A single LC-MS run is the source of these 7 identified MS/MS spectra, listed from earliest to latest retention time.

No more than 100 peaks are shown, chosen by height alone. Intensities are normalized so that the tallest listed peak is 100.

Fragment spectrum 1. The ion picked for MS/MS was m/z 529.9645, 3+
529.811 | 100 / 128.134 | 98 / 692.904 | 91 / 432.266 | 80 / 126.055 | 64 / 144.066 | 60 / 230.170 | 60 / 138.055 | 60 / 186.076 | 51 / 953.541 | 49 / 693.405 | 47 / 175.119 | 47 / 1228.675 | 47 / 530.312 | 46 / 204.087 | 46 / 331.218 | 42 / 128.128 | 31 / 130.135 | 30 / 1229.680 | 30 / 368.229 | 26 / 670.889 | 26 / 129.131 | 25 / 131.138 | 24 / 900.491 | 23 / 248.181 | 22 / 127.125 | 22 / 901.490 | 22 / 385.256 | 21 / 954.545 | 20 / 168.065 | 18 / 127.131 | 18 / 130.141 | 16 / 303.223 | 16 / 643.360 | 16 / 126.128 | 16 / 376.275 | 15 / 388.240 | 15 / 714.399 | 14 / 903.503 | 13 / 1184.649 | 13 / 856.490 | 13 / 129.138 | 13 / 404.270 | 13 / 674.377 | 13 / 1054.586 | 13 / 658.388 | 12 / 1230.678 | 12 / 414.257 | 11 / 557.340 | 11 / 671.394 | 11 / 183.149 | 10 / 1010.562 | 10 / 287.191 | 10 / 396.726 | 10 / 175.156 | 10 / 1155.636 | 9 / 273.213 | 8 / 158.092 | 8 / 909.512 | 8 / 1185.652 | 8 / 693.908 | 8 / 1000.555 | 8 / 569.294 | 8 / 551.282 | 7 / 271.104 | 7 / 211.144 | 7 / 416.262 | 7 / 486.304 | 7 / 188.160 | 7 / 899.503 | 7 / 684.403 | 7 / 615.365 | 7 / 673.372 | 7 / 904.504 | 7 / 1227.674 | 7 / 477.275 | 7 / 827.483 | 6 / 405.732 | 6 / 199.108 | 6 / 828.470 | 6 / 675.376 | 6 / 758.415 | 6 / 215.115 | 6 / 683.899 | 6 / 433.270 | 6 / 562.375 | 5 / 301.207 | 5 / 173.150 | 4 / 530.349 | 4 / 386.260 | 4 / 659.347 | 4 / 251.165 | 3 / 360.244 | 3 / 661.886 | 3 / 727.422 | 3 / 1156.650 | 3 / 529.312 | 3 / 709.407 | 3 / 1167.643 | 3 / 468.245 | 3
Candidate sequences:
#1 [TMT6plex]-TTPPTTATPIR and O-linked sugar of composition HexNAc1 (+203.079 Da), position not fixed by the fragments (0.90)
Ions assigned: 175.119 y1, 385.256 y3, 486.304 y4, 557.340 y5, 658.388 y6, 856.490 y8, 953.541 y9, 477.275 y9(2+), 1054.586 y10, 331.218 b1, 432.266 b2, 727.422 b5, 828.470 b6, 899.503 b7, 1000.555 b8, 158.092 y1-NH3, 368.229 y3-NH3, 414.257 b2-H2O, 709.407 b5-H2O, 303.223 a1, 404.270 a2, 138.055 oxonium HexNAc fragment, 144.066 oxonium HexNAc fragment, 168.065 oxonium HexNAc-2H2O, 186.076 oxonium HexNAc-H2O, 204.087 oxonium HexNAc, 692.904 Y0(2+), 183.149 internal PI-CO, 199.108 internal TP, 211.144 internal PI, 468.245 internal PPTTA, 569.294 internal PPTTAT, 230.170 tag ion, 126.128 tag reporter, 127.125 tag reporter, 127.131 tag reporter, 128.128 tag reporter, 128.134 tag reporter, 129.131 tag reporter, 129.138 tag reporter, 130.135 tag reporter, 130.141 tag reporter, 131.138 tag reporter, 386.260 y3 M+1, 433.270 b2 M+1, 693.405 Y0(2+) M+1, 693.908 Y0(2+) M+2, 954.545 y9 M+1

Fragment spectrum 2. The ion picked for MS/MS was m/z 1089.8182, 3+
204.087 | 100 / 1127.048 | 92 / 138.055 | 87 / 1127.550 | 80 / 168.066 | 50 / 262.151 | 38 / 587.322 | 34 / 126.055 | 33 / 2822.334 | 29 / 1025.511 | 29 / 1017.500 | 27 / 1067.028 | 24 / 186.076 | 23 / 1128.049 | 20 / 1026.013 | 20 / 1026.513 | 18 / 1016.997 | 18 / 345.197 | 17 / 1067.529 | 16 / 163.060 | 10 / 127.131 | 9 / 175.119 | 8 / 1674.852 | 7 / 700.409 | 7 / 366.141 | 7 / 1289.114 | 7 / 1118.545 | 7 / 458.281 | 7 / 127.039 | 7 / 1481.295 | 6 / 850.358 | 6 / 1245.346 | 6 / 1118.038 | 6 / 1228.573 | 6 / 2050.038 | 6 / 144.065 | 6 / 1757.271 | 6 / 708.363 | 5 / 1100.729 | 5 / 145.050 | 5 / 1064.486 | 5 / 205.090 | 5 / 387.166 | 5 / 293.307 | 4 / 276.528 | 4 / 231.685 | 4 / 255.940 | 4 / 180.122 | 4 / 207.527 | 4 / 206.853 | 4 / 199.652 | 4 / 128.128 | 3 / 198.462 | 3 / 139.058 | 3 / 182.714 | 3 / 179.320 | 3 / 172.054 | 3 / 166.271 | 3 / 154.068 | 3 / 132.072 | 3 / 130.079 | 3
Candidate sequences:
#1 [TMT6plex]-DLEITN[Glycan:HexNAc2Hex5]ATLQSEEDSR selected as M+1 (0.90)
PTMs: a TMT 6/10/11-plex tag on the N-terminus and an N-glycan of composition HexNAc2Hex5 on N6
Explained intensity: 70%
Protein: Endoplasmic reticulum aminopeptidase 2 (ERAP2, Q6P179)
Ions assigned: 175.119 y1, 262.151 y2, 850.358 y7, 1064.486 y9, 345.197 b1, 458.281 b2, 587.322 b3, 700.409 b4, 138.055 oxonium HexNAc fragment, 144.065 oxonium HexNAc fragment, 168.066 oxonium HexNAc-2H2O, 186.076 oxonium HexNAc-H2O, 204.087 oxonium HexNAc, 366.141 oxonium HexHexNAc, 1025.511 Y0(2+), 1127.048 Y1(2+), 127.131 tag reporter, 128.128 tag reporter, 139.058 oxonium HexNAc fragment M+1, 205.090 oxonium HexNAc M+1, 1026.013 Y0(2+) M+1, 1026.513 Y0(2+) M+2, 1127.550 Y1(2+) M+1, 1128.049 Y1(2+) M+2

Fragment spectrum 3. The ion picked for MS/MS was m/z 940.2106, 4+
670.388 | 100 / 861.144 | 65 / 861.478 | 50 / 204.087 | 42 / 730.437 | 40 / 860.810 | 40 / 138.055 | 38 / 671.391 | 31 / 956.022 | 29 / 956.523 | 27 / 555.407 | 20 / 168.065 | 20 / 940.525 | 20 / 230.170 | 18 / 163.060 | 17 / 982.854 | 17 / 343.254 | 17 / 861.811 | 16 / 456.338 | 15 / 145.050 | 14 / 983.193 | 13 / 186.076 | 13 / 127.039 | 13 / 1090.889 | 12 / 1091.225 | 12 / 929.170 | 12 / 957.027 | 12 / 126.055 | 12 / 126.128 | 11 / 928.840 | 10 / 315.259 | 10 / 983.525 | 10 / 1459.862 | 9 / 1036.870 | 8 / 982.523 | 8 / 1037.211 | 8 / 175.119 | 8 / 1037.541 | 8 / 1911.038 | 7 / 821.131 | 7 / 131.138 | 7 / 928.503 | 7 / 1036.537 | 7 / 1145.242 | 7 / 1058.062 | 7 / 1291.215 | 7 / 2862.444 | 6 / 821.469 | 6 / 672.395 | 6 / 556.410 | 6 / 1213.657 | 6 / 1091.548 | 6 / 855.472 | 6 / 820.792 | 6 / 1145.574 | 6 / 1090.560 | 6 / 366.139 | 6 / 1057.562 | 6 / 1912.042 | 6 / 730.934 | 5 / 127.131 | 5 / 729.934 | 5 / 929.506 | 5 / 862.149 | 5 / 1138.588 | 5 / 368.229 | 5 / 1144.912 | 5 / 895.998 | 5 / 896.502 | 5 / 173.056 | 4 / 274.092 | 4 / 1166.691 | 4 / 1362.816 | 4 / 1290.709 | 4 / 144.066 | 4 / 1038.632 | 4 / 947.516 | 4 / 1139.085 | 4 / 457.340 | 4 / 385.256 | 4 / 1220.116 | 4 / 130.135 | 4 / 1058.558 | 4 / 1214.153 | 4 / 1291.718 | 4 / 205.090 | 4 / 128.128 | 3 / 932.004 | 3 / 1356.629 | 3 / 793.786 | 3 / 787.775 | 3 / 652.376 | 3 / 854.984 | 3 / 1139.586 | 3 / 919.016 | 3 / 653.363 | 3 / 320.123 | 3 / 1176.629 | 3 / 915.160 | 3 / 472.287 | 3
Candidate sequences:
#1 [TMT6plex]-IIVPLNNREN[Glycan:HexNAc2Hex6]ISDPTSPLR selected as M+2 (0.90)
PTMs: a TMT 6/10/11-plex tag on the N-terminus and an N-glycan of composition HexNAc2Hex6 on N10
Explained intensity: 66%
Protein: Immunoglobulin J chain (JCHAIN, P01591)
Ions assigned: 175.119 y1, 385.256 y3, 472.287 y4, 670.388 y6, 343.254 b1, 456.338 b2, 555.407 b3, 368.229 y3-NH3, 652.376 y6-H2O, 653.363 y6-NH3, 315.259 a1, 138.055 oxonium HexNAc fragment, 144.066 oxonium HexNAc fragment, 168.065 oxonium HexNAc-2H2O, 186.076 oxonium HexNAc-H2O, 204.087 oxonium HexNAc, 366.139 oxonium HexHexNAc, 860.810 Y1(3+), 928.503 Y2(3+), 982.523 Y3(3+), 1036.537 Y4(3+), 1090.560 Y5(3+), 1290.709 Y1(2+), 230.170 tag ion, 126.128 tag reporter, 127.131 tag reporter, 128.128 tag reporter, 130.135 tag reporter, 131.138 tag reporter, 205.090 oxonium HexNAc M+1, 457.340 b2 M+1, 556.410 b3 M+1, 671.391 y6 M+1, 672.395 y6 M+2, 861.144 Y1(3+) M+1, 861.478 Y1(3+) M+2, 861.811 Y1(3+) M+3, 928.840 Y2(3+) M+1, 929.170 Y2(3+) M+2, 929.506 Y2(3+) M+3, 982.854 Y3(3+) M+1, 983.193 Y3(3+) M+2, 983.525 Y3(3+) M+3, 1036.870 Y4(3+) M+1, 1037.211 Y4(3+) M+2, 1037.541 Y4(3+) M+3, 1090.889 Y5(3+) M+1, 1091.225 Y5(3+) M+2, 1291.215 Y1(2+) M+1, 1291.718 Y1(2+) M+2

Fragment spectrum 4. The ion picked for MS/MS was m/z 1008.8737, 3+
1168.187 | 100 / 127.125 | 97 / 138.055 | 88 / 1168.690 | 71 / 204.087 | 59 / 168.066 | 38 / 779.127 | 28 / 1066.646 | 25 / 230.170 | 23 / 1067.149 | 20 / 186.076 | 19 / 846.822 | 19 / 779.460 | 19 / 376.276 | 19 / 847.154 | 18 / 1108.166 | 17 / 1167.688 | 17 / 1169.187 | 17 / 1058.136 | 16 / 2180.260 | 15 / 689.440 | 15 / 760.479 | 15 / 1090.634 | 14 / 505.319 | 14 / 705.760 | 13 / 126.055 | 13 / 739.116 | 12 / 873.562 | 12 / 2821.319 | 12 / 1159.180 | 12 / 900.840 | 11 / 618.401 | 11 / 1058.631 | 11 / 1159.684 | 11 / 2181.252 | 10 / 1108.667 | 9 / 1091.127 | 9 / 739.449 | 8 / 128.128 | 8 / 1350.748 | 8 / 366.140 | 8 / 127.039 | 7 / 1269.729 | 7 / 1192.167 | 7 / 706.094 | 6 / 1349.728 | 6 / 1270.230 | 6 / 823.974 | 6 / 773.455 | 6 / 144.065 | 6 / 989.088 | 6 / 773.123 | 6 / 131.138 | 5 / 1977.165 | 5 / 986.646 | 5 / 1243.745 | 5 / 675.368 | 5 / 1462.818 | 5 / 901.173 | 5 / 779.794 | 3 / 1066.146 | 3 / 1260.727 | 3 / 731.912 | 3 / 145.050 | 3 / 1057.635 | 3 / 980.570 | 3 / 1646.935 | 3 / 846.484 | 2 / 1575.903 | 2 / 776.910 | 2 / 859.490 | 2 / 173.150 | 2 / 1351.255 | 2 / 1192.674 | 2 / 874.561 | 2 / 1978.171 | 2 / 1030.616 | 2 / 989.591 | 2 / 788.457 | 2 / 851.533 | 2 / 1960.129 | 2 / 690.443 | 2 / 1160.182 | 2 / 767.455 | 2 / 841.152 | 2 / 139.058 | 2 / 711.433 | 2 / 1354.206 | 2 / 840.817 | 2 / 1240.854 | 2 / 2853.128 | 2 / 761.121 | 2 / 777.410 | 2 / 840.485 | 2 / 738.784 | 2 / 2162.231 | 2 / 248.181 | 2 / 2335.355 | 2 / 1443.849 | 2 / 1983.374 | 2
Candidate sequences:
#1 [TMT6plex]-N[Glycan:HexNAc2Hex3]STK[TMT6plex]QEILAALEK[TMT6plex] (0.90)
PTMs: a TMT 6/10/11-plex tag on the N-terminus, an N-glycan of composition HexNAc2Hex3 on N1, a TMT 6/10/11-plex tag on K4 and a TMT 6/10/11-plex tag on K13
Explained intensity: 71%
Protein: Prosaposin (PSAP, P07602)
Ions assigned: 376.276 y1, 505.319 y2, 618.401 y3, 689.440 y4, 760.479 y5, 873.562 y6, 986.646 y7, 1243.745 y9, 851.533 y11(2+), 1443.849 b9, 138.055 oxonium HexNAc fragment, 144.065 oxonium HexNAc fragment, 168.066 oxonium HexNAc-2H2O, 186.076 oxonium HexNAc-H2O, 204.087 oxonium HexNAc, 366.140 oxonium HexHexNAc, 711.433 Y0(3+), 779.127 Y1(3+), 846.822 Y2(3+), 900.840 Y3(3+), 1066.646 Y0(2+), 1168.187 Y1(2+), 1269.729 Y2(2+), 1350.748 Y3(2+), 2335.355 Y1, 230.170 tag ion, 127.125 tag reporter, 128.128 tag reporter, 131.138 tag reporter, 139.058 oxonium HexNAc fragment M+1, 690.443 y4 M+1, 779.460 Y1(3+) M+1, 779.794 Y1(3+) M+2, 847.154 Y2(3+) M+1, 874.561 y6 M+1, 901.173 Y3(3+) M+1, 1067.149 Y0(2+) M+1, 1168.690 Y1(2+) M+1, 1169.187 Y1(2+) M+2, 1270.230 Y2(2+) M+1, 1351.255 Y3(2+) M+1

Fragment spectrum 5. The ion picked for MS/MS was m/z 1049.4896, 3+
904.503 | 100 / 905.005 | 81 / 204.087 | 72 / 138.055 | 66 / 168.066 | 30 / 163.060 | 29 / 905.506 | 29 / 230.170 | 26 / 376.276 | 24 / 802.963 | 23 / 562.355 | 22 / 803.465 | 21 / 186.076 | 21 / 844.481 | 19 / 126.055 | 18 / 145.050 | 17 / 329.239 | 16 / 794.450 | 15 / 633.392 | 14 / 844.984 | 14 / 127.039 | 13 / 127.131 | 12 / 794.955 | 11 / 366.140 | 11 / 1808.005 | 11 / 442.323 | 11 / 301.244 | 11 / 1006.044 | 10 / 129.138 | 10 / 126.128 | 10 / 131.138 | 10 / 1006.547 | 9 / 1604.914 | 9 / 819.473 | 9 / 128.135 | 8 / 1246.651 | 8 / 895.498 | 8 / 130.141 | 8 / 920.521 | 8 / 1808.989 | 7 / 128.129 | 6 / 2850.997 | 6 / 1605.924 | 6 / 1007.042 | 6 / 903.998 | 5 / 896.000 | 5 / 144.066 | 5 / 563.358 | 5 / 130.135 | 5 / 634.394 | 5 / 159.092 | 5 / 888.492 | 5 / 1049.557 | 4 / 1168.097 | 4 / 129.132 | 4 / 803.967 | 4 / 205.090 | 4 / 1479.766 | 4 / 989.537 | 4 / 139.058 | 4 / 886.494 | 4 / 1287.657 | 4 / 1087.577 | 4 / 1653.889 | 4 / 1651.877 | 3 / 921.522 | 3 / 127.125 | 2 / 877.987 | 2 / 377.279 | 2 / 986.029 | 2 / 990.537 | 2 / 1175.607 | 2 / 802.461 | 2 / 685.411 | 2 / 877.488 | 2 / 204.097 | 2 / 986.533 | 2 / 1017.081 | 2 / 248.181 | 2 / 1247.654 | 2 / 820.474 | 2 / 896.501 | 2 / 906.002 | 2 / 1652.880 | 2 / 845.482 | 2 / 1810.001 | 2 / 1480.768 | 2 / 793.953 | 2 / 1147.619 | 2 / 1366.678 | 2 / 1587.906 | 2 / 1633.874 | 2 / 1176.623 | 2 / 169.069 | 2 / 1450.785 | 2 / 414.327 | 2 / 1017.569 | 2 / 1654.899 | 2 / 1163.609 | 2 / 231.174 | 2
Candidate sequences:
#1 [TMT6plex]-VIN[Glycan:HexNAc2Hex7]ETWAWK[TMT6plex] selected as M+1 (0.90)
PTMs: a TMT 6/10/11-plex tag on the N-terminus, an N-glycan of composition HexNAc2Hex7 on N3 and a TMT 6/10/11-plex tag on K9
Explained intensity: 75%
Protein: Hypoxia up-regulated protein 1 (HYOU1, Q9Y4L1)
Ions assigned: 376.276 y1, 562.355 y2, 633.392 y3, 819.473 y4, 920.521 y5, 1163.609 y7, 329.239 b1, 442.323 b2, 685.411 b4, 301.244 a1, 414.327 a2, 138.055 oxonium HexNAc fragment, 144.066 oxonium HexNAc fragment, 168.066 oxonium HexNAc-2H2O, 186.076 oxonium HexNAc-H2O, 204.087 oxonium HexNAc, 366.140 oxonium HexHexNAc, 802.963 Y0(2+), 904.503 Y1(2+), 1006.044 Y2(2+), 1168.097 Y4(2+), 1604.914 Y0, 1808.005 Y1, 159.092 imm W, 230.170 tag ion, 126.128 tag reporter, 127.125 tag reporter, 127.131 tag reporter, 128.129 tag reporter, 128.135 tag reporter, 129.132 tag reporter, 129.138 tag reporter, 130.135 tag reporter, 130.141 tag reporter, 131.138 tag reporter, 139.058 oxonium HexNAc fragment M+1, 169.069 oxonium HexNAc-2H2O M+1, 205.090 oxonium HexNAc M+1, 231.174 tag ion M+1, 377.279 y1 M+1, 563.358 y2 M+1, 634.394 y3 M+1, 803.465 Y0(2+) M+1, 803.967 Y0(2+) M+2, 820.474 y4 M+1, 905.005 Y1(2+) M+1, 905.506 Y1(2+) M+2, 906.002 Y1(2+) M+3, 921.522 y5 M+1, 1006.547 Y2(2+) M+1, 1007.042 Y2(2+) M+2, 1605.924 Y0 M+1

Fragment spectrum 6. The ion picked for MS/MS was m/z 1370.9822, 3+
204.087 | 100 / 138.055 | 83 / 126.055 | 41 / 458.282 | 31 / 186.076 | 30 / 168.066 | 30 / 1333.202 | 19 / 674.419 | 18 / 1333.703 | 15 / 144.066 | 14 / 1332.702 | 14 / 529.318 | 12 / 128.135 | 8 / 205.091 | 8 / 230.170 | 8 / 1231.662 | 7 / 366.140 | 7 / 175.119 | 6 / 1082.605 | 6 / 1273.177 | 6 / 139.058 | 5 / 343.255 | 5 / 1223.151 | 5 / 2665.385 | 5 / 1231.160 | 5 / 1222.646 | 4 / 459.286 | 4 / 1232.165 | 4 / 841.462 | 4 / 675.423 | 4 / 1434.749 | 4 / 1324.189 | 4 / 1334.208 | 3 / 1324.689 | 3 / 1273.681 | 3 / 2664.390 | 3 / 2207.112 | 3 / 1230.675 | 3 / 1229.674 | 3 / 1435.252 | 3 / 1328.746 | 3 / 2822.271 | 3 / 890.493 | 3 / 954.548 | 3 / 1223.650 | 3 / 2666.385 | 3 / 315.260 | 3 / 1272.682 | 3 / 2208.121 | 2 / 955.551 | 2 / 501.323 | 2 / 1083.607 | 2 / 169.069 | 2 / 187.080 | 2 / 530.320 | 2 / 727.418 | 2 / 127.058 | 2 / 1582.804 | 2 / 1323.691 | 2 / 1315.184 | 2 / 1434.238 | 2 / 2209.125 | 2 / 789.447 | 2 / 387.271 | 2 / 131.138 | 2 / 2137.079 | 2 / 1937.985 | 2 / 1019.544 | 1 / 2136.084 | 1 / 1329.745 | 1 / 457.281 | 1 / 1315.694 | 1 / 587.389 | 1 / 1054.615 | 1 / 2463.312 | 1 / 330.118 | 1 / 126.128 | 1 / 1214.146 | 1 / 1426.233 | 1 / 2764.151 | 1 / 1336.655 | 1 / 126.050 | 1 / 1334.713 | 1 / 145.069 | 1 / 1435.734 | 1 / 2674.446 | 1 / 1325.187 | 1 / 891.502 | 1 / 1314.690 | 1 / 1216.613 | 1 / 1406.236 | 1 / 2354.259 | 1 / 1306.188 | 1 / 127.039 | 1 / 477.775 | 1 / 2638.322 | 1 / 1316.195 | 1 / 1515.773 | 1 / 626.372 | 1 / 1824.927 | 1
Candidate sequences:
#1 [TMT6plex]-LDAPTNLQFVNETDSTVLVR carrying about 1648 Da of N-glycan of unsettled composition, taking the precursor as the M+2 isotope peak (0.90)
Ions assigned: 175.119 y1, 387.271 y3, 587.389 y5, 674.419 y6, 789.447 y7, 890.493 y8, 1019.544 y9, 343.255 b1, 458.282 b2, 529.318 b3, 727.418 b5, 841.462 b6, 954.548 b7, 1082.605 b8, 1229.674 b9, 1328.746 b10, 315.260 a1, 501.323 a3, 1054.615 a8, 138.055 oxonium HexNAc fragment, 144.066 oxonium HexNAc fragment, 168.066 oxonium HexNAc-2H2O, 186.076 oxonium HexNAc-H2O, 204.087 oxonium HexNAc, 366.140 oxonium HexHexNAc, 1231.160 Y0(2+), 1332.702 Y1(2+), 1434.238 Y2(2+), 2664.390 Y1, 230.170 tag ion, 126.128 tag reporter, 128.135 tag reporter, 131.138 tag reporter, 139.058 oxonium HexNAc fragment M+1, 145.069 oxonium HexNAc fragment M+1, 169.069 oxonium HexNAc-2H2O M+1, 187.080 oxonium HexNAc-H2O M+1, 205.091 oxonium HexNAc M+1, 459.286 b2 M+1, 530.320 b3 M+1, 675.423 y6 M+1, 891.502 y8 M+1, 955.551 b7 M+1, 1083.607 b8 M+1, 1230.675 b9 M+1, 1231.662 Y0(2+) M+1, 1232.165 Y0(2+) M+2, 1329.745 b10 M+1, 1333.202 Y1(2+) M+1, 1333.703 Y1(2+) M+2, 1334.208 Y1(2+) M+3, 1434.749 Y2(2+) M+1, 1435.252 Y2(2+) M+2, 2665.385 Y1 M+1, 2666.385 Y1 M+2

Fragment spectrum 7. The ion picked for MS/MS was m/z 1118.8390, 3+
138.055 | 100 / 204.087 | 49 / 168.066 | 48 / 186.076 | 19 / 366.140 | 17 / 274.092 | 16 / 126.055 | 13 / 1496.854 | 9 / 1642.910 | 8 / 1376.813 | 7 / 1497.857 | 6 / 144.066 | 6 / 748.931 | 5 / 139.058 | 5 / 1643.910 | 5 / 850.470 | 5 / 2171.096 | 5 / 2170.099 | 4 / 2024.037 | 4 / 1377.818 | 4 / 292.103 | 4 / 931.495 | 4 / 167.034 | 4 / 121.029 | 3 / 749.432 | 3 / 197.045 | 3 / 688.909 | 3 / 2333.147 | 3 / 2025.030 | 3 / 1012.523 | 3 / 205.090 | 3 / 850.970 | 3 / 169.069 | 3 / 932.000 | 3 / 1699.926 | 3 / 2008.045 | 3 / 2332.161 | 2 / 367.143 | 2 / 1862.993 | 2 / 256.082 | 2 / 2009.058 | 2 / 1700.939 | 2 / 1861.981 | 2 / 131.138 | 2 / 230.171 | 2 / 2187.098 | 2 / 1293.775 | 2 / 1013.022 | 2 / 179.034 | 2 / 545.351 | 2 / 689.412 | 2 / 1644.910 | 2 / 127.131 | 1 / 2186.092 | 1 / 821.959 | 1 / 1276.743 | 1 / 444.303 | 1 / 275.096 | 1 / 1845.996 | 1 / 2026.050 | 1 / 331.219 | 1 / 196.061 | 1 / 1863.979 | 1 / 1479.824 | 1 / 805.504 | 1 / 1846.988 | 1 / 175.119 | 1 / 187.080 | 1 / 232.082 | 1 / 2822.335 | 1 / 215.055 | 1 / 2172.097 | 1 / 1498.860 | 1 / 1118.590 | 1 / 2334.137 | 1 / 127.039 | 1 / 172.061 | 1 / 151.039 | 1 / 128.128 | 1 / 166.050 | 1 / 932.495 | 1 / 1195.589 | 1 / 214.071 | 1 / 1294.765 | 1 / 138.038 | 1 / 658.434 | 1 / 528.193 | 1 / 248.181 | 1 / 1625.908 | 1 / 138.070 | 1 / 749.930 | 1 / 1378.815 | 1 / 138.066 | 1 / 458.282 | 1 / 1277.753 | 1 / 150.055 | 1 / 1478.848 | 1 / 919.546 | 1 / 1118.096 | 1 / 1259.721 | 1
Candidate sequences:
#1 [TMT6plex]-TLTLFN[Glycan:HexNAc4Hex5Fuc1NeuAc1]VTR selected as M+1 (0.90)
PTMs: a TMT 6/10/11-plex tag on the N-terminus and an N-glycan of composition HexNAc4Hex5Fuc1NeuAc1 on N6
Explained intensity: 79%
Protein: Cell adhesion molecule CEACAM5 (CEACAM5, P06731)
Ions assigned: 175.119 y1, 331.219 b1, 444.303 b2, 545.351 b3, 805.504 b5, 138.055 oxonium HexNAc fragment, 144.066 oxonium HexNAc fragment, 168.066 oxonium HexNAc-2H2O, 186.076 oxonium HexNAc-H2O, 204.087 oxonium HexNAc, 274.092 oxonium NeuAc-H2O, 292.103 oxonium NeuAc, 366.140 oxonium HexHexNAc, 748.931 Y1(2+), 821.959 Y1+Fuc(2+), 931.495 Y3(2+), 1012.523 Y4(2+), 1293.775 Y0, 1496.854 Y1, 1642.910 Y1+Fuc, 1699.926 Y2, 1845.996 Y2+Fuc, 1861.981 Y3, 2024.037 Y4, 2186.092 Y5, 230.171 tag ion, 127.131 tag reporter, 128.128 tag reporter, 131.138 tag reporter, 139.058 oxonium HexNAc fragment M+1, 169.069 oxonium HexNAc-2H2O M+1, 187.080 oxonium HexNAc-H2O M+1, 205.090 oxonium HexNAc M+1, 275.096 oxonium NeuAc-H2O M+1, 367.143 oxonium HexHexNAc M+1, 749.432 Y1(2+) M+1, 749.930 Y1(2+) M+2, 932.000 Y3(2+) M+1, 932.495 Y3(2+) M+2, 1013.022 Y4(2+) M+1, 1497.857 Y1 M+1, 1498.860 Y1 M+2, 1643.910 Y1+Fuc M+1, 1644.910 Y1+Fuc M+2, 1700.939 Y2 M+1, 1846.988 Y2+Fuc M+1, 1862.993 Y3 M+1, 2025.030 Y4 M+1, 2026.050 Y4 M+2, 2187.098 Y5 M+1

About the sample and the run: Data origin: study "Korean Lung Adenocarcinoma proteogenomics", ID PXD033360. The sample under study is from Homo sapiens. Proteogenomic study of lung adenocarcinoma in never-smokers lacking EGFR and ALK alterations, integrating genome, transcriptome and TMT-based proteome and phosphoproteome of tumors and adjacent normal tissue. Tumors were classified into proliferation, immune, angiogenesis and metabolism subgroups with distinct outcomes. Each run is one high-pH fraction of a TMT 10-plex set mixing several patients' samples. Experimental condition: material: lung tissue; clinical group: never-smoker lung adenocarcinoma without EGFR or ALK alteration; extract: tryptic peptides, high-pH reversed-phase fraction, global proteome; fraction: 8. The proteins had been digested by trypsin. Acquisition: HCD on Q Exactive.